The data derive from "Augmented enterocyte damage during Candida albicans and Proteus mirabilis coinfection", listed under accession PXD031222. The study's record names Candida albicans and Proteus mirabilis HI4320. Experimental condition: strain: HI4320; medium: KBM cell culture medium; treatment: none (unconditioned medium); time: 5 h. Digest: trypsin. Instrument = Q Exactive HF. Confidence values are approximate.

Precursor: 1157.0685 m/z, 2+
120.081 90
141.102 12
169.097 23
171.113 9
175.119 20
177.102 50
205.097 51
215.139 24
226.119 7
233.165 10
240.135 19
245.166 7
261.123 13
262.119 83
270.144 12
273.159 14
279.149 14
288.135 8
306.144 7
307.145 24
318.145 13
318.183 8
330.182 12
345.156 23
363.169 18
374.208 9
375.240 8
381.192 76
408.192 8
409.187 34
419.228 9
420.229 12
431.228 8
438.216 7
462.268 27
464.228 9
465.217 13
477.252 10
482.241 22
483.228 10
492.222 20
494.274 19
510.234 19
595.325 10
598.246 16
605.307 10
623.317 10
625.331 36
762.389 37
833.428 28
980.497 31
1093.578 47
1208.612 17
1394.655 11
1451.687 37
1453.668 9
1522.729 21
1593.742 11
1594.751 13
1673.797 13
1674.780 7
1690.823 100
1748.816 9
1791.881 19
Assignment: GFGFITPAAGGEDIFAHYSSIR
Estimated confidence: very high
PTMs: none | Mass error: -0.1 ppm | Intensity explained: 70% | Backbone bonds with an ion: 17 of 21 | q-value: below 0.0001 | Protein match: Cold shock-like protein CspD (cspD, B4EV81) | Protein's organism: Proteus mirabilis | Measured neutral mass: 2312.122 Da | Residues the ladder does not order: G1-F2, P7-A8, G11-E12, S20-I21
Annotation: Imm-F 120.08 | PA-CO internal 141.10 | PA internal 169.10 | y1 175.12 | a2 177.10 | b2 205.10 | IT internal 215.14 | PAA internal 240.14 | b3 262.12 | TPA internal 270.14 | GFI internal 318.18 | y3 375.24 | a4 381.19 | b4 409.19 | GFIT internal 419.23 | y4 462.27 | a6 595.33 | b6-H2O 605.31 | b6 623.32 | y5 625.33 | y6 762.39 | y7 833.43 | y8 980.50 | y9 1093.58 | y10 1208.61 | y12 1394.66 | y13 1451.69 | y14 1522.73 | y16-NH3 1673.80 | y16 1690.82 | y17 1791.88